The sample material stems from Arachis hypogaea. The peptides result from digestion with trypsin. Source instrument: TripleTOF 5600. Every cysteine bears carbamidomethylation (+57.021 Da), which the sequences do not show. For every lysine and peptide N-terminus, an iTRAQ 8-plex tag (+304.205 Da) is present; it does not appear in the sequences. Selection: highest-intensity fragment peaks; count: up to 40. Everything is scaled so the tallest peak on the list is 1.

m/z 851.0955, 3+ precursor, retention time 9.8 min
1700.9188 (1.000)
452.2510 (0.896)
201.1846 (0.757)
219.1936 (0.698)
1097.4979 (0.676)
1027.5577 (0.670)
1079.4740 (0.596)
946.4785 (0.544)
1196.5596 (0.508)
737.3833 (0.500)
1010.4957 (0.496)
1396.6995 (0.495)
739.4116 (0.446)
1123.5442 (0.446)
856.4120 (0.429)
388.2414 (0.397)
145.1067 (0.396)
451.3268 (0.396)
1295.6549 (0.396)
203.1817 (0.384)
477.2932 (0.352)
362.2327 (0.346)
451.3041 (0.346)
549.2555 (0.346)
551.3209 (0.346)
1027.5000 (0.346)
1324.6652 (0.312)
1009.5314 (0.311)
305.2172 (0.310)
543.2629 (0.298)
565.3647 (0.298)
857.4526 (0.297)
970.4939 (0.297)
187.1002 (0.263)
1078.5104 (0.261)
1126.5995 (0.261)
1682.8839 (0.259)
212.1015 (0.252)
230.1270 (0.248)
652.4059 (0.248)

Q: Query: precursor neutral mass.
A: With 1.00728 as the proton mass, (m/z − 1.00728) × 3 = 2550.265 Da.

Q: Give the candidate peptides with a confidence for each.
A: M[+15.9949]VGESADSVGATVGSGSSSNK (prob. 0.99)

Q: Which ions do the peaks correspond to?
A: [(451.3268, "y1"), (565.3647, "y2"), (652.4059, "y3"), (739.4116, "y4"), (970.4939, "y7"), (1027.5577, "y8"), (1126.5995, "y9"), (452.2510, "b1"), (551.3209, "b2"), (737.3833, "b4"), (1010.4957, "b7"), (1097.4979, "b8"), (1196.5596, "b9"), (1324.6652, "b11"), (1009.5314, "y8-H2O"), (946.4785, "b7-CH4SO")]

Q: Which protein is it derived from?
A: UVR domain-containing protein (Ahy_B03g063911, A0A444ZYU1), residues 88 to 108; the same sequence is also encoded elsewhere (other genes: 2).

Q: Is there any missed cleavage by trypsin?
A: It has none.